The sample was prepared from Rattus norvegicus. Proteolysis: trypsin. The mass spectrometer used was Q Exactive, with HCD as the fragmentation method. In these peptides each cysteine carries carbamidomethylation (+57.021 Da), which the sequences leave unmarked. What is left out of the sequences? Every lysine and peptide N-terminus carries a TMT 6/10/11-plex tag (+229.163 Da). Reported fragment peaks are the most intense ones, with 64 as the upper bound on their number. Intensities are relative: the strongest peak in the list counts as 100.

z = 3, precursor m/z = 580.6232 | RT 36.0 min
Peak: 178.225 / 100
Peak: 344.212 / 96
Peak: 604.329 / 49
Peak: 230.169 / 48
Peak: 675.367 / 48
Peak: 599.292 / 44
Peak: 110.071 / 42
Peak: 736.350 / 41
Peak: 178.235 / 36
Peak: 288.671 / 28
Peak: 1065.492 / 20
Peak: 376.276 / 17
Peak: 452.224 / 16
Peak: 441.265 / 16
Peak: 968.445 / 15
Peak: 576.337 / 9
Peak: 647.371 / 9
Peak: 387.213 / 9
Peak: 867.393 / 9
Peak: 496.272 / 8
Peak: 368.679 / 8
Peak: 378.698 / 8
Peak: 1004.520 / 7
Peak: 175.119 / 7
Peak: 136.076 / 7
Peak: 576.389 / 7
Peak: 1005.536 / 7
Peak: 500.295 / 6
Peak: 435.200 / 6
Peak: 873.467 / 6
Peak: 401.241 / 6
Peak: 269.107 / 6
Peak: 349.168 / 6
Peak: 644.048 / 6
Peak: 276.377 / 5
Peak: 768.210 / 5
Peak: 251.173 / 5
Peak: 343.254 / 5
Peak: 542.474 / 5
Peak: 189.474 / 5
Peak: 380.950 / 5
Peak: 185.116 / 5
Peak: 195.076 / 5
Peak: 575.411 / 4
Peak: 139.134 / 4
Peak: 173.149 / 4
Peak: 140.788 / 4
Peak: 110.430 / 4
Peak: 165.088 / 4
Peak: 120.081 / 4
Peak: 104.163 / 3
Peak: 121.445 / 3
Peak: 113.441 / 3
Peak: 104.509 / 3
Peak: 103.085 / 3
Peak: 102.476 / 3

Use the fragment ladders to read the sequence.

The neutral mass is 1738.848 Da for the 3+ precursor at m/z 580.6232.

Here is the y series, read from the C-terminus and starting from water plus a proton (19.018):
y1 175.119: +156.101 = R
y3 452.224: +277.105 = a gap consistent with N + Y
y4 599.292: +147.068 = F
y5 736.350: +137.058 = H
y6 867.393: +131.043 = M
y7 968.445: +101.052 = T
y8 1065.492: +97.047 = P
Final y -> MH+: 674.36 = unidentified residues

From the N-terminus, the b series, with one proton (1.007) as its origin:
b1 344.212: +343.205 = N with the terminal +229.16
b2 441.265: +97.053 = P
b3 604.329: +163.064 = Y
b4 675.367: +71.038 = A
b6 873.467: +198.100 = a gap consistent with P + T

These steps get as far as NPYAPTMHF{277.105}R, leaving the gaps open.

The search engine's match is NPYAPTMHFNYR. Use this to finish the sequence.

NY accounts for the 277.105 gap (calc. 277.106).
The peptide's calculated mass is 1738.845 Da.

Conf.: very strong, 99%
Annotated peaks: imm. H (110.071) | imm. F (120.081) | imm. Y (136.076) | y1 (175.119) | intact tag (230.169) | int. MH (269.107) | b1 (344.212) | y5++ (368.679) | y3-NH3 (435.200) | b2 (441.265) | y3 (452.224) | a3 (576.337) | y4 (599.292) | b3 (604.329) | a4 (647.371) | b4 (675.367) | y5 (736.350) | y6 (867.393) | b6 (873.467) | y7 (968.445) | y8 (1065.492)